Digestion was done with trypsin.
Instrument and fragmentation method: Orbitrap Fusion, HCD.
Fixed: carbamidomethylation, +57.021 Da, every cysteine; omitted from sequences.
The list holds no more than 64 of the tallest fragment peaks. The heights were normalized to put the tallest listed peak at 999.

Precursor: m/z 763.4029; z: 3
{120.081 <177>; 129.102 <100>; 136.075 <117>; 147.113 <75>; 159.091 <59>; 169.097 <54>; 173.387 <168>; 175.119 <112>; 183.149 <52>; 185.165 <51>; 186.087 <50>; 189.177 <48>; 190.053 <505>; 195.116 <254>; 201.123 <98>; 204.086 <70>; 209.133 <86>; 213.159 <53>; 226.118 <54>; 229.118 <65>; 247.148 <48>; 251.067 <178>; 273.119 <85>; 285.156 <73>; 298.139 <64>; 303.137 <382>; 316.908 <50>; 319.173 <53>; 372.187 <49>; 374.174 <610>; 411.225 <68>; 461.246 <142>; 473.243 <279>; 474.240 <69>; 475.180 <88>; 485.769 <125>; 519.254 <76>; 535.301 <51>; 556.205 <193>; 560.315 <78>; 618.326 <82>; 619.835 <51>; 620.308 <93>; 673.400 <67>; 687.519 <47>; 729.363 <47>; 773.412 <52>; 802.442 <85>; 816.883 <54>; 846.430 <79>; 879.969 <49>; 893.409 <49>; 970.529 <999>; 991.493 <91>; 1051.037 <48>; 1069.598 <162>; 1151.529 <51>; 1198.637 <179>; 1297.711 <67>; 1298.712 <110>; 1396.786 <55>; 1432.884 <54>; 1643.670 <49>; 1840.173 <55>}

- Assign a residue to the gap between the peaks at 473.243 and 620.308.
  The gap is 147.065, which matches phenylalanine (F), residue mass 147.068.

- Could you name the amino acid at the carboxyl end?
  Arginine, i.e. R.

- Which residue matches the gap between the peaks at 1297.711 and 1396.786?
  A gap of 99.075 fits valine (V), residue mass 99.068.

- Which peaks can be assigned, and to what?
  y1 = 175.119; y3 = 319.173; y5 = 461.246; y6 = 560.315; y7 = 673.400; y8 = 802.442; y10 = 970.529; y10++ = 485.769; y11 = 1069.598; y11++ = 535.301; y12 = 1198.637; y13 = 1297.711; y14 = 1396.786; b1 = 190.053; b2 = 303.137; b3 = 374.174; b4 = 473.243; b5 = 620.308; b9 = 991.493; int PA = 169.097; int LV-CO = 185.165; int GQ = 186.087; int VE-CO = 201.123; int LV = 213.159; int VE = 229.118; int SGQ = 273.119; int GQV = 285.156; int PAE = 298.139; int SGQV = 372.187; int PAEL = 411.225; immonium F = 120.081

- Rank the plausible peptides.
  (+42.01)-M(+15.99)LAVFSGQVVEVPAELVAAGSR, probability 99%